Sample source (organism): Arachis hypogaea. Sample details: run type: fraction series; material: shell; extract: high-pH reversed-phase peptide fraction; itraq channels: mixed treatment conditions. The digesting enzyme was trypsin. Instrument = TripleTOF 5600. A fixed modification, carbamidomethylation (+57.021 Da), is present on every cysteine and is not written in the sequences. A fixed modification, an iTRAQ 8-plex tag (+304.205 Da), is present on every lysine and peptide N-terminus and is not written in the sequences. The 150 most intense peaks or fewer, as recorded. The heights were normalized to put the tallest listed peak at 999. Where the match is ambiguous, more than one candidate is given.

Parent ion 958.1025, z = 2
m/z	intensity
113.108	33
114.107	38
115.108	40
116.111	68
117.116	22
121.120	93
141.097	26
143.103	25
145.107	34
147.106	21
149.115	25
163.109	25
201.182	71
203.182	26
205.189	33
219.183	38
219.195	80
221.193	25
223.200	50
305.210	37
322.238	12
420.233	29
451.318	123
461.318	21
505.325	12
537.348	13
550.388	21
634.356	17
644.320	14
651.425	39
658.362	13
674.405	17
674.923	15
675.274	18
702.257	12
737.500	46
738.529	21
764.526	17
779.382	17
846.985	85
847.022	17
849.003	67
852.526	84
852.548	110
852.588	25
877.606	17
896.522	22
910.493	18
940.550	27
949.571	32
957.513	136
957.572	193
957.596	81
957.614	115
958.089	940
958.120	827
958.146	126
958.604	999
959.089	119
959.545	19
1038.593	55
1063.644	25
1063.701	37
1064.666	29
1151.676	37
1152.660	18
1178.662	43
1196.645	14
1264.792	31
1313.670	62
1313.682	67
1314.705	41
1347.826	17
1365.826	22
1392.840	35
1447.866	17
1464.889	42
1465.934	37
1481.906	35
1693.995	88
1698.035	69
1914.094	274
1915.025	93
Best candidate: KN(+0.98)GEILTVK (95%)
Formula: C65[13C]21H151N20[15N]3O24
Mass error: -0.7 ppm
Protein match: Agglutinin (Ahy_B09g099017, A0A444XSM6)
Species: Arachis hypogaea
Observed mass: 1914.190 Da
What each peak is: 113.108: tag reporter, 114.107: tag reporter, 115.108: tag reporter, 116.111: tag reporter, 117.116: tag reporter, 121.120: tag reporter, 451.318: y1+, 550.388: y2+, 651.425: y3+, 674.405: b7-H2O++, 737.500: b1+, 764.526: y4+, 852.548: b2+, 877.606: y5+, 949.571: precursor-NH3++, 1038.593: b4+, 1151.676: b5+, 1264.792: b6+, 1347.826: b7-H2O+, 1365.826: b7+, 1447.866: b8-NH3+, 1464.889: b8+